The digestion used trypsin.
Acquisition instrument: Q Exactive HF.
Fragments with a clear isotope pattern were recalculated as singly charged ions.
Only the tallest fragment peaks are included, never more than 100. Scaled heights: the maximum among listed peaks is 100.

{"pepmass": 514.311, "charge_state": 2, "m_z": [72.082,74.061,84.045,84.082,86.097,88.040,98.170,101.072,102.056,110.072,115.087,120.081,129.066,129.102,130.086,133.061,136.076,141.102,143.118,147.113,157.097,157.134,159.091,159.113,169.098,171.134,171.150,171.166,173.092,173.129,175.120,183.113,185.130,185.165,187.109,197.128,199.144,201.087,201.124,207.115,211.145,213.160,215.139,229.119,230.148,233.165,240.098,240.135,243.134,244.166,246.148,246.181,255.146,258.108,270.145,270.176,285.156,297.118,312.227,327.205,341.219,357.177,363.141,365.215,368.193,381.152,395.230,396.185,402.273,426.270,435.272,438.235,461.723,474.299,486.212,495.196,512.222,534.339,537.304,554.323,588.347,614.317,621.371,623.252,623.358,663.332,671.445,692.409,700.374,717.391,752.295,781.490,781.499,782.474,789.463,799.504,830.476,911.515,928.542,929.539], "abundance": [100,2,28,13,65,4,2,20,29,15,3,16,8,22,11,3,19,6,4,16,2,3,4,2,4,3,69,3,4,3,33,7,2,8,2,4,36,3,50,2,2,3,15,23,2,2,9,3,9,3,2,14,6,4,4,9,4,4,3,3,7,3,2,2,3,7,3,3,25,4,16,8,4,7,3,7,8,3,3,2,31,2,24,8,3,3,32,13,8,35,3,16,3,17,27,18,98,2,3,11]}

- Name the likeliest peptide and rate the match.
  VEQGVLGVVK
Reliability: 0.99

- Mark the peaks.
  72.08: imm(V); 86.10: imm(L/I); 201.12: a2; 671.45: y7; 102.06: imm(E); 84.05: imm(E-18); 402.27: y4; 229.12: b2; 129.10: y1-18; 101.07: imm(Q); 799.50: y8; 782.47: y8-17; 147.11: y1; 246.18: y2; 84.08: imm(K-17); 130.09: y1-17; 285.16: QGV internal; 327.21: GVLG internal; 928.54: y9; 396.19: b4-18; 357.18: b3; 911.52: y9-17

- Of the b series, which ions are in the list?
  b2 and b3.

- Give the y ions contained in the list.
  y1, y2, y4, y7, y8 and y9.

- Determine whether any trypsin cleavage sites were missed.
  Missed sites: 0.

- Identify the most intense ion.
  m/z 72.082 is labelled imm(V), which refers to the immonium ion of valine.